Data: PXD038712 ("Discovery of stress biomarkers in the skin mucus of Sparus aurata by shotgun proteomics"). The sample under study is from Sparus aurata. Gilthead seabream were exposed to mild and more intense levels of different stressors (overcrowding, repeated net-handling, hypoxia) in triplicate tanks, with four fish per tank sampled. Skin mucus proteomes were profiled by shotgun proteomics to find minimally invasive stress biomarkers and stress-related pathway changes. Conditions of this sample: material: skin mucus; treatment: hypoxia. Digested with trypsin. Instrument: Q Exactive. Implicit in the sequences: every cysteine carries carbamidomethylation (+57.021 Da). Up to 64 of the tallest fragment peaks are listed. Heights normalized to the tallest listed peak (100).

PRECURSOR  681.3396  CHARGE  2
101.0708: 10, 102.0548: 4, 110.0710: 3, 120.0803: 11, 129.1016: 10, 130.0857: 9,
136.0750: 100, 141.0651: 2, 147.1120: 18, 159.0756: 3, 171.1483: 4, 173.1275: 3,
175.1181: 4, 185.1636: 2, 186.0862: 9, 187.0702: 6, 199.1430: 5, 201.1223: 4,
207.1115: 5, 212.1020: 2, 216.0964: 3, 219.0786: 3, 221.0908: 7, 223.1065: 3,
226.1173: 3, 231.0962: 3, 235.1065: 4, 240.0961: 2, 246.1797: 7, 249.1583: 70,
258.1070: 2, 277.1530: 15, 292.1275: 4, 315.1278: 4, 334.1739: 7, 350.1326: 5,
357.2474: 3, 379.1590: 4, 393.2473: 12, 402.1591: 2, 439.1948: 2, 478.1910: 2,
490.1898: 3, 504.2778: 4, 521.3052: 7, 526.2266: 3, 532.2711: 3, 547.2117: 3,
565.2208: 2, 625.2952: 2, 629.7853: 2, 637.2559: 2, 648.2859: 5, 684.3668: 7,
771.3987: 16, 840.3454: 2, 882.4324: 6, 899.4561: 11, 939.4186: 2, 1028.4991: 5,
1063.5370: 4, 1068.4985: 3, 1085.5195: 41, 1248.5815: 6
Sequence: LYGEQSYQFVK 99%
Elemental formula: C64H92N14O19
Calculated monoisotopic mass: 1360.6663 Da
Share of listed intensity explained: 82%
Bond coverage: 10 of 10
Protein: Serpin B6 (LOC115569722, A0A671Z2S3)
Location: 156-166
Observed mass: 1360.665 Da
Labelled peaks:
101.0708: 10 imm. Q, 102.0548: 4 imm. E, 110.0710: 3 none, 120.0803: 11 imm. F, 129.1016: 10 y1-H2O+, 130.0857: 9 y1-NH3+,
136.0750: 100 imm. Y, 141.0651: 2 none, 147.1120: 18 y1+, 159.0756: 3 int(GE-CO), 171.1483: 4 none, 173.1275: 3 none,
175.1181: 4 none, 185.1636: 2 none, 186.0862: 9 none, 187.0702: 6 int(GE), 199.1430: 5 none, 201.1223: 4 none,
207.1115: 5 none, 212.1020: 2 none, 216.0964: 3 int(QS), 219.0786: 3 none, 221.0908: 7 int(YG), 223.1065: 3 none,
226.1173: 3 none, 231.0962: 3 none, 235.1065: 4 none, 240.0961: 2 int(EQ-H2O), 246.1797: 7 y2+, 249.1583: 70 a2+,
258.1070: 2 int(EQ), 277.1530: 15 b2+, 292.1275: 4 int(YQ), 315.1278: 4 int(GEQ), 334.1739: 7 b3+, 350.1326: 5 int(YGE),
357.2474: 3 none, 379.1590: 4 int(QSY), 393.2473: 12 y3+, 402.1591: 2 int(GEQS), 439.1948: 2 int(YQF), 478.1910: 2 int(YGEQ),
490.1898: 3 none, 504.2778: 4 y4-NH3+, 521.3052: 7 y4+, 526.2266: 3 int(SYQF), 532.2711: 3 none, 547.2117: 3 none,
565.2208: 2 none, 625.2952: 2 none, 629.7853: 2 none, 637.2559: 2 none, 648.2859: 5 none, 684.3668: 7 y5+,
771.3987: 16 y6+, 840.3454: 2 none, 882.4324: 6 y7-NH3+, 899.4561: 11 y7+, 939.4186: 2 none, 1028.4991: 5 y8+,
1063.5370: 4 none, 1068.4985: 3 y9-NH3+, 1085.5195: 41 y9+, 1248.5815: 6 y10+